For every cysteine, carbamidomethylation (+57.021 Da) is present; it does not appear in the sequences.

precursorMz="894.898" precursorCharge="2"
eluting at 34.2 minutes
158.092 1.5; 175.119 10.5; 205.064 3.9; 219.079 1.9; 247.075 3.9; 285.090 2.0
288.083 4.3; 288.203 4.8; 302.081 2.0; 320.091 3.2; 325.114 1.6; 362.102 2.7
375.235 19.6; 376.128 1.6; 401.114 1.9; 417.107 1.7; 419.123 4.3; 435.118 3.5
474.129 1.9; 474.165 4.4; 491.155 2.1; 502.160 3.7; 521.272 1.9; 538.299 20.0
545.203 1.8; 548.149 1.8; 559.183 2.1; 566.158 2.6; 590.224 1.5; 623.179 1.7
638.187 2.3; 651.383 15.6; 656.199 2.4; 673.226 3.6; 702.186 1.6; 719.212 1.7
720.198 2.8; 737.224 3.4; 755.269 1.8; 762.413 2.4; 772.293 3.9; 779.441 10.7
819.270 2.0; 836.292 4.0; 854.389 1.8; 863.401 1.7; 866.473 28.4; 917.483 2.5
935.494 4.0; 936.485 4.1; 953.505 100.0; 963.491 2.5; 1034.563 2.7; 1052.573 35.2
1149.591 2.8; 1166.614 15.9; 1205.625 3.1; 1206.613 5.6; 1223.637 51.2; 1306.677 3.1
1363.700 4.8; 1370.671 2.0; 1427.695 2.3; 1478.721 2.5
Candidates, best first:
1. MDDGM[Oxidation]GNVSSQLYSLR (near certain, 99%)
Modifications: oxidation on M5
Intensity explained: 92%
Cleavages seen: 14 of 15
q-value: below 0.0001
Protein match: Uncharacterized protein (Fjoh_0609, A5FMC3)
Protein positions: 104-119
Residues the ladder does not order: M1-D2
What each peak is:
y1 175.119
y2 288.203
y3 375.235
y4 538.299
y5 651.383
y6 779.441
y7 866.473
y8 953.505
y9 1052.573
y10 1166.614
y11 1223.637
y12 1370.671
y13 1427.695
b2 247.075
b3 362.102
b4 419.123
b5 566.158
b6 623.179
b7 737.224
b8 836.292
y1-17 158.092
y4-17 521.272
y6-17 762.413
y8-18 935.494
y8-17 936.485
y9-18 1034.563
y10-17 1149.591
y11-18 1205.625
y11-17 1206.613
y12-64 1306.677
y13-64 1363.700
y14-64 1478.721
b4-18 401.114
b5-64 502.160
b5-18 548.149
b6-64 559.183
b7-64 673.226
b7-18 719.212
b7-17 720.198
b8-64 772.293
b8-17 819.270
a2 219.079
internal GM[Oxidation] 205.064
internal DDG 288.083
internal DGM[Oxidation] 320.091
internal GM[Oxidation]GN 376.128
internal DDGM[Oxidation] 435.118

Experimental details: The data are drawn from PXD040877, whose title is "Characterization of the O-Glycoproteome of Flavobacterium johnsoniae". Taxonomy: Flavobacterium johnsoniae UW101. Conditions of this sample: strain: UW101; extract: SDS-PAGE gel bands, trypsin digest. Proteins were digested with trypsin. What were the spectra measured on? Orbitrap Fusion Lumos.